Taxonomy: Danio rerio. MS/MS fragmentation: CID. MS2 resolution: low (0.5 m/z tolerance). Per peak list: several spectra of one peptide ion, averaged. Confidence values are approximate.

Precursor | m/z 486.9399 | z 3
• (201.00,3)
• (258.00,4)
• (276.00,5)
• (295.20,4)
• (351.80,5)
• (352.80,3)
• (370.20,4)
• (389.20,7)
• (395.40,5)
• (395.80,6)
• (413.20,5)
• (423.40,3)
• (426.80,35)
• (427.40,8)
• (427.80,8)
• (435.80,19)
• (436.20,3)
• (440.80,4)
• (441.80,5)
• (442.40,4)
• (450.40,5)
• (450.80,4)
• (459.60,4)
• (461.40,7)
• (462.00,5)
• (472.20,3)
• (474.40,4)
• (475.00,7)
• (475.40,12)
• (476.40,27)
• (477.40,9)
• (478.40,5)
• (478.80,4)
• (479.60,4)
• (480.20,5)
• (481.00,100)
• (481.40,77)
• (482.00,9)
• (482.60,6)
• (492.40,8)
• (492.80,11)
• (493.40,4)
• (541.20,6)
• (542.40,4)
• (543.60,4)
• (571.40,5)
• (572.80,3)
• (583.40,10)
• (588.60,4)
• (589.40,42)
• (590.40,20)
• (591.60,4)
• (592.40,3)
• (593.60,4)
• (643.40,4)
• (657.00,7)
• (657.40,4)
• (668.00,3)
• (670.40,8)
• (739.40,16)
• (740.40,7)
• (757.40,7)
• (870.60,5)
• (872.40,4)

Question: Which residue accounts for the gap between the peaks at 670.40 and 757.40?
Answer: The difference is 87.00, which corresponds to serine (S), residue mass 87.03.

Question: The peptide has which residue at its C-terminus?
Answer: Lysine, written K.

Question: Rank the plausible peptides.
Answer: LQEAVESLLSLEK (prob. 99%)

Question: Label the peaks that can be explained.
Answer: 351.80 [y6(2+)], 389.20 [y3], 395.40 [y7(2+)], 426.80 [b8-H2O(2+)], 435.80 [b8(2+)], 442.40 [b4], 476.40 [y4], 477.40 [y4 13C], 481.00 [p-H2O(3+)], 571.40 [y5-H2O], 583.40 [b11-H2O(2+)], 589.40 [y5], 590.40 [y5 13C], 670.40 [b6], 739.40 [b7-H2O], 757.40 [b7], 870.60 [b8]